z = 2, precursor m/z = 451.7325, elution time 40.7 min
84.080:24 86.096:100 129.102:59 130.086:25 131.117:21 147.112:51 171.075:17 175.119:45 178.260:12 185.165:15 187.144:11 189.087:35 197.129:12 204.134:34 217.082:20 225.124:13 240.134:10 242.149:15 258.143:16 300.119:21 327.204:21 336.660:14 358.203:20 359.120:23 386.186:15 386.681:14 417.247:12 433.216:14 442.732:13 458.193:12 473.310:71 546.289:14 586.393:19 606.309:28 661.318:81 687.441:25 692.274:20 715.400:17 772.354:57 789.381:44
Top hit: IQDENVGK
Chance of being right: 99%
Monoisotopic mass: 901.4505 Da | Mass error: -0.1 ppm | Explained intensity: 55%
Peak annotations: 84.080 -> immonium K-NH3; 86.096 -> immonium L/I; 129.102 -> y1-H2O; 130.086 -> y1-NH3; 147.112 -> y1; 204.134 -> y2; 225.124 -> b2-NH3; 242.149 -> b2; 359.120 -> DEN internal; 386.186 -> y7-H2O++; 386.681 -> y7-NH3++; 417.247 -> y4; 442.732 -> p-H2O++; 546.289 -> y5; 661.318 -> y6; 772.354 -> y7-NH3; 789.381 -> y7

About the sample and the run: Recorded for this sample: organism: Saccharomyces cerevisiae. Proteolytic enzyme: trypsin. Fragmentation | HCD.